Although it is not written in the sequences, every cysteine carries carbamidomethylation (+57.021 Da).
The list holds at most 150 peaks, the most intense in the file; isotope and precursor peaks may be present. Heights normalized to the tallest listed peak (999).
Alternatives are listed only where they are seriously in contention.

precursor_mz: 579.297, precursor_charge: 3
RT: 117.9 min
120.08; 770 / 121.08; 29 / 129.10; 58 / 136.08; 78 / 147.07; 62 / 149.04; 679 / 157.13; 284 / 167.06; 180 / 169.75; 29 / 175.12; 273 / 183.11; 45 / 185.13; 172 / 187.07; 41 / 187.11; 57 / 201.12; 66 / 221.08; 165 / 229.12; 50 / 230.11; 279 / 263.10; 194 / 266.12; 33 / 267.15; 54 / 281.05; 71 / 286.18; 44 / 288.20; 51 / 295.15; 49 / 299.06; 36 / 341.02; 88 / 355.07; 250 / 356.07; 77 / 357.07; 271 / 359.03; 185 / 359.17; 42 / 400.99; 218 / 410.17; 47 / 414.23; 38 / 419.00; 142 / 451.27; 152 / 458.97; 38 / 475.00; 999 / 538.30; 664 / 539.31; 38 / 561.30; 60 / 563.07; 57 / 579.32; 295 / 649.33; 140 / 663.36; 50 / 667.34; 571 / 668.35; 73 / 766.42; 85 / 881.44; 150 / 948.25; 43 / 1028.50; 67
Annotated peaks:
m/z 120.08: Imm-F
m/z 121.08: Imm-F+i
m/z 136.08: Imm-Y
m/z 157.13: a2
m/z 175.12: y1
m/z 185.13: b2
m/z 201.12: internal VE-CO
m/z 229.12: internal VE
m/z 230.11: internal TQ
m/z 263.10: internal FD
m/z 267.15: internal FF-CO
m/z 286.18: b3
m/z 288.20: y2
m/z 295.15: internal FF
m/z 410.17: internal FFD
m/z 414.23: b4
m/z 451.27: y3
m/z 538.30: y4
m/z 539.31: y4+i
m/z 561.30: b5
m/z 649.33: y5-H2O
m/z 667.34: y5
m/z 668.35: y5+i
m/z 766.42: y6
m/z 881.44: y7
m/z 1028.50: y8
Peptide candidates: {"AITQFFFDVESYLR": "firm, 99%"}
Mods: none
Formula: C83H118N18O23
Intensity explained: 52%
Cleavages seen: 12 of 13
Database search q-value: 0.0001
Protein: 5,10-methylenetetrahydrofolate reductase (metF, P0AEZ1)
Protein's organism: Escherichia coli
Observed mass: 1734.869 Da

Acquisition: The sample derives from Escherichia coli. The sample: strain: K-12; material: cell pellet; medium: M9 minimal medium with glucose. The enzyme used for digestion was trypsin. The instrument in this experiment was Q Exactive Plus; ions were fragmented by HCD.